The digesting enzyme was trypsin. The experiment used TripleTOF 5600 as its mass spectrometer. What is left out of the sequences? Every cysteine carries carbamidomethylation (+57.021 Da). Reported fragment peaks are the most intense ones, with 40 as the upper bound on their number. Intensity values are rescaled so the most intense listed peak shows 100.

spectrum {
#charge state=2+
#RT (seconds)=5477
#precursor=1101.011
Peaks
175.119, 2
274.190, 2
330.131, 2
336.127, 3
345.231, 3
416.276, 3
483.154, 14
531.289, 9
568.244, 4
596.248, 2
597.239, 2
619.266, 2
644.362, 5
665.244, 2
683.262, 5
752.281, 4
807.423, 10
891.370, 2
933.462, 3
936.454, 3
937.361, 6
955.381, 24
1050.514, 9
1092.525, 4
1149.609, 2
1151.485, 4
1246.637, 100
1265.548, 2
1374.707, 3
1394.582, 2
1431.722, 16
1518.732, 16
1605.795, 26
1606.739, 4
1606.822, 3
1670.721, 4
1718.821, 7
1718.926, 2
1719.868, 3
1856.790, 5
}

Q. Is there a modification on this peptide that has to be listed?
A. Yes, the peptide carries oxidation on M4.

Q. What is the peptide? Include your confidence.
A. DGYM(ox)ISSGQPVNEYIDAAVR
Probability correct: 99%
Close rivals: none in contention

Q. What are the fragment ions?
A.
- 175.119: y1
- 274.190: y2
- 345.231: y3
- 483.154: b4
- 531.289: y5
- 568.244: a5
- 596.248: b5
- 644.362: y6
- 683.262: b6
- 752.281: b7-H2O
- 807.423: y7
- 933.462: y17 2+
- 937.361: b9-H2O
- 955.381: b9
- 1050.514: y9
- 1149.609: y10
- 1151.485: b11
- 1246.637: y11
- 1265.548: b12
- 1374.707: y12
- 1394.582: b13
- 1431.722: y13
- 1518.732: y14
- 1605.795: y15
- 1606.739: b15-CH4SO
- 1670.721: b15
- 1856.790: b17

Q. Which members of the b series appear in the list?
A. b4, b5, b6, b9, b11, b12, b13, b15 and b17.

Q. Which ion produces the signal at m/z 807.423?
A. The peak at m/z 807.423 belongs to y7, i.e. the last 7 residues (YIDAAVR), charge 1+.

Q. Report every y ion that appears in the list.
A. y1, y2, y3, y5, y6, y7, y9, y10, y11, y12, y13, y14, y15 and y17.

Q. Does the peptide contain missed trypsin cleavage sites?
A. No, none.